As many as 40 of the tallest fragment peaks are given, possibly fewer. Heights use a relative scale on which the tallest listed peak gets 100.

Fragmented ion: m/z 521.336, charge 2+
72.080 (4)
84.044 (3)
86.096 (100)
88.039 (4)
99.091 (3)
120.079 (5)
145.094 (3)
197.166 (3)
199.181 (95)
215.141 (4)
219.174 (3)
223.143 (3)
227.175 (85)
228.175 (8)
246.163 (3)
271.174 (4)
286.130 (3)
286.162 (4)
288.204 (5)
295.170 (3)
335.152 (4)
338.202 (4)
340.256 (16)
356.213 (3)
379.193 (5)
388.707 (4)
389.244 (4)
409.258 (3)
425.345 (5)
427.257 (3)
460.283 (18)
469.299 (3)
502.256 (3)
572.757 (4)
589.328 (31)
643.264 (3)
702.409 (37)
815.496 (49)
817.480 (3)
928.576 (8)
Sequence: LLLLEATIR - 0.99
Chemical formula: C48H88N12O13 | Backbone bonds with an ion: 7 of 8 | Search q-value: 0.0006 | Protein match: Steroid 17-alpha-hydroxylase/17,20 lyase (CYP17A1, P05093) | Position in protein: 350-358 | Species: Homo sapiens | Neutral mass: 1040.657 Da | Order not fixed by the main ion series: I8-R9
Peak assignments: Imm-E-H2O (84.044), Imm-L/I (86.096), a2 (199.181), b2 (227.175), y2-NH3 (271.174), y5-H2O²⁺ (286.162), y2 (288.204), y5²⁺ (295.170), b3 (340.256), y3 (389.244), y4 (460.283), internal-LLLE (469.299), y5 (589.328), y6 (702.409), y7 (815.496), y8 (928.576)

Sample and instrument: Sample from Homo sapiens. Sample details: material: kidney explant tissue (formalin-fixed paraffin-embedded); clinical group: diabetic kidney disease. The digest was prepared with trypsin. Recorded with CID fragmentation (instrument: 6550 iFunnel Q-TOF LC/MS).